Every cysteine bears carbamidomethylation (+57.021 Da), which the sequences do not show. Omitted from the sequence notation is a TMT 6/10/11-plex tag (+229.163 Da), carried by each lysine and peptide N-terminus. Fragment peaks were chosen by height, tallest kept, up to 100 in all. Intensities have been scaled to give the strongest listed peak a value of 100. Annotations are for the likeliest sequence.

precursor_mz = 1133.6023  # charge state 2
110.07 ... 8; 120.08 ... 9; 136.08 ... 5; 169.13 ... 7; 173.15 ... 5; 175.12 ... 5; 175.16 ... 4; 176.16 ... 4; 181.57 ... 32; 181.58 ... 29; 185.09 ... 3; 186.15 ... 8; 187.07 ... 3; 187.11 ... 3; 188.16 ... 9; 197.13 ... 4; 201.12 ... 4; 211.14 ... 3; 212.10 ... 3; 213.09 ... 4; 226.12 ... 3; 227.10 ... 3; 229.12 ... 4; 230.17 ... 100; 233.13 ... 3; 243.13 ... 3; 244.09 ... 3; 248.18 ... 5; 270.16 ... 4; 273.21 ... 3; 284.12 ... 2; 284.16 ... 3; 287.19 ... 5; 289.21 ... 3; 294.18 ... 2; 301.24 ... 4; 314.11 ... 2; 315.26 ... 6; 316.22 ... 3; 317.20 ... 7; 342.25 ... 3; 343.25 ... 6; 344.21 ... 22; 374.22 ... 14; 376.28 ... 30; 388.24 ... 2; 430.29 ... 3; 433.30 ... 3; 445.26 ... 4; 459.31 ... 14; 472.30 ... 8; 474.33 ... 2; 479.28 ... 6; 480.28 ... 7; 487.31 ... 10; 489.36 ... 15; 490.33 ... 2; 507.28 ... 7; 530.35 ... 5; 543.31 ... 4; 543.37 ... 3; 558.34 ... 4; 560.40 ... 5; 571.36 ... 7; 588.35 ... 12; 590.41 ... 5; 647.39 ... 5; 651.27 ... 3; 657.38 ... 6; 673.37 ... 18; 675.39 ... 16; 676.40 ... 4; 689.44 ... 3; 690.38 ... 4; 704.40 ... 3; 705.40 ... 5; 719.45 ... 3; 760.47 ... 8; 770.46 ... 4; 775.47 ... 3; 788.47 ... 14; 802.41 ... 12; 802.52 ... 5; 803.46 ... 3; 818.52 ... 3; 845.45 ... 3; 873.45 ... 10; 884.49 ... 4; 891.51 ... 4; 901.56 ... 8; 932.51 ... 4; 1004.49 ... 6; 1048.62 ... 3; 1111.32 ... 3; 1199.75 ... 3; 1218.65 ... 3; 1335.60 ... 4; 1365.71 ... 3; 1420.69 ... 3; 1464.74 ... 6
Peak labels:
| m/z | ion |
|---|---|
| 376.28 | y1 |
| 489.36 | y2 |
| 590.41 | y3 |
| 719.45 | y4 |
| 818.52 | y5 |
| 287.19 | b1 |
| 388.24 | b2 |
| 445.26 | b3 |
| 558.34 | b4 |
| 673.37 | b5 |
| 802.41 | b6 |
| 873.45 | b7 |
| 1335.60 | b10 |
| 530.35 | a4 |
| 845.45 | a7 |
| 230.17 | whole tag |
Proposed sequence: GTGLDEAM[+15.9949]EWLVETLK - 0.98
Elemental formula: C95[13C]8H166N20[15N]2O32S
Calculated monoisotopic mass: 2265.1968 Da
Bonds covered: 13 of 15
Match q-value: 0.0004
Source protein: ADP-ribosylation factor-like protein 1 (Arl1, P61211)
Position in protein: 163-178
Measured neutral mass: 2265.190 Da
Residues the ladder does not order: M8-W10
Likely also present: SGITSLLFGEDDLEALK [z=2] - b2 374.22, b3 487.31, y3 560.40, b4 588.35, b5 675.39, y4 689.44, b6 788.47, y5 802.52, b7 901.56, b8 1048.62, y10 1365.71, b12 1464.74

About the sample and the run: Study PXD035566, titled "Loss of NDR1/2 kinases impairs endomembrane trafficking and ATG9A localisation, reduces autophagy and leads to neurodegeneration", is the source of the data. Sample: Mus musculus. Recorded for this sample: strain: C57BL/6J background; material: hippocampus; time: postnatal day 20; extract: total proteome (phospho-enrichment flow-through), high-pH reversed-phase fraction; tmt mix: 5 control and 5 Ndr1/2 double knockout hippocampi; fraction: high-pH fraction 4. Enzyme: trypsin. Spectra were recorded on Orbitrap Eclipse using HCD fragmentation.